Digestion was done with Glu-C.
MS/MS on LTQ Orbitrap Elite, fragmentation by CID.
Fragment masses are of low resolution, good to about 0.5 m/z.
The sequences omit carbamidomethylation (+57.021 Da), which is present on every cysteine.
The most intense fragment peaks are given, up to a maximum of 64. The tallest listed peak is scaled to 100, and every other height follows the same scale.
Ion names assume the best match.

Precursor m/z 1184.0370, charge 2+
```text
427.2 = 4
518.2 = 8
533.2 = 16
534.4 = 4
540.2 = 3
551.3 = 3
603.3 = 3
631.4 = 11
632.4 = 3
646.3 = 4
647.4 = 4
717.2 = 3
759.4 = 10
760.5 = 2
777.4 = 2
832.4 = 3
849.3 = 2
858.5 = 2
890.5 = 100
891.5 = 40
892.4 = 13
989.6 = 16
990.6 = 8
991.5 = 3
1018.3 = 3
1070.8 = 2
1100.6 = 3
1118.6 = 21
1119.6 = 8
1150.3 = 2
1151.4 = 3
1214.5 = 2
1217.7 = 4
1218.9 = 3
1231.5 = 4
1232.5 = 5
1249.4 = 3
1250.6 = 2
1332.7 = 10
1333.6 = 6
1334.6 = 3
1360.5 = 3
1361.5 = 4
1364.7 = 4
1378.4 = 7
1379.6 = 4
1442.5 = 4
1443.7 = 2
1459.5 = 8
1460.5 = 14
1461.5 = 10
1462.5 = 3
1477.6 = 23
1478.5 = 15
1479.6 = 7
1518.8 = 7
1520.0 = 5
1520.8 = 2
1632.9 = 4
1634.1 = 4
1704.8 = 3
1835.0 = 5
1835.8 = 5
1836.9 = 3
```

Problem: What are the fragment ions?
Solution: 533.2 [y4] | 646.3 [y5] | 890.5 [y7] | 989.6 [y8] | 1118.6 [y9] | 1217.7 [y10] | 1332.7 [y11] | 1518.8 [y13] | 1632.9 [y14] | 849.3 [b7] | 1150.3 [b10] | 1249.4 [b11] | 1378.4 [b12] | 1477.6 [b13] | 1100.6 [y9-H2O] | 717.2 [b6-H2O] | 832.4 [b7-NH3] | 1018.3 [b9-NH3] | 1231.5 [b11-H2O] | 1232.5 [b11-NH3] | 1360.5 [b12-H2O] | 1361.5 [b12-NH3] | 1459.5 [b13-H2O] | 1460.5 [b13-NH3] | 534.4 [y4 M+1] | 891.5 [y7 M+1] | 990.6 [y8 M+1] | 1119.6 [y9 M+1] | 1250.6 [b11 M+1] | 1333.6 [y11 M+1] | 1379.6 [b12 M+1] | 1461.5 [b13-NH3 M+1] | 1478.5 [b13 M+1] | 1520.0 [y13 M+1] | 1634.1 [y14 M+1]

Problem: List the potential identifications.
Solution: ICCDDANGEDVEVPFICIKL
P(correct): 99%

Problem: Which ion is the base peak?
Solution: Peak at m/z 890.5, assigned y7: the last 7 residues (PFICIKL), charge 1+.

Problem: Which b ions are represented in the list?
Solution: b7, b10, b11, b12 and b13.